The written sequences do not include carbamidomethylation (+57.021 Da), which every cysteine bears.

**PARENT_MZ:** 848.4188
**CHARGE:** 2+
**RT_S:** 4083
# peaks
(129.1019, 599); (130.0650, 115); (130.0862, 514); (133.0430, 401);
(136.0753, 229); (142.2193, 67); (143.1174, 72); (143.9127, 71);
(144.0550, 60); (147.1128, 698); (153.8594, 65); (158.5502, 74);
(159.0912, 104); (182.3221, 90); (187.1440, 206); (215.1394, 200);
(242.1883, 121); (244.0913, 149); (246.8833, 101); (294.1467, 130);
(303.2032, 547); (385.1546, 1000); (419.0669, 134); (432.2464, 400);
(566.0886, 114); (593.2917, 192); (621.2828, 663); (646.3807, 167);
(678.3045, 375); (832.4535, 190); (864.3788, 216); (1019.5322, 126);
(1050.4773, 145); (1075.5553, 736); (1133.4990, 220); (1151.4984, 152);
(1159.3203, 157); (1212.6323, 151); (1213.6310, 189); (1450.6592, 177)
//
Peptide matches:
1) [Gln->pyro-Glu]-QLCVHGWWTIEGVK (0.99)
Elemental formula: C79H114N20O20S; Precursor error: -0.5 ppm; Bonds covered: 11 of 13; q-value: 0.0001; Protein: Methionine--tRNA ligase (metG, P56127); Residues: 288-301; Protein's organism: Helicobacter pylori
Assignments: {"y1": 147.1128, "y3": 303.2032, "y4": 432.2464, "y6": 646.3807, "y7": 832.4535, "y9": 1075.5553, "y10": 1212.6323, "b3": 385.1546, "b5": 621.2828, "b6": 678.3045, "b7": 864.3788, "b8": 1050.4773, "b9": 1151.4984, "b12": 1450.6592, "y1-18": 129.1019, "y1-17": 130.0862, "b9-18": 1133.4990, "a5": 593.2917, "TI-28 internal": 187.1440, "TI internal": 215.1394, "immonium C(cam)": 133.0430, "immonium W": 159.0912, "y10 isotope": 1213.6310}

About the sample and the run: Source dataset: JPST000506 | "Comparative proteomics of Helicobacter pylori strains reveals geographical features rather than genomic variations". The digesting enzyme was trypsin.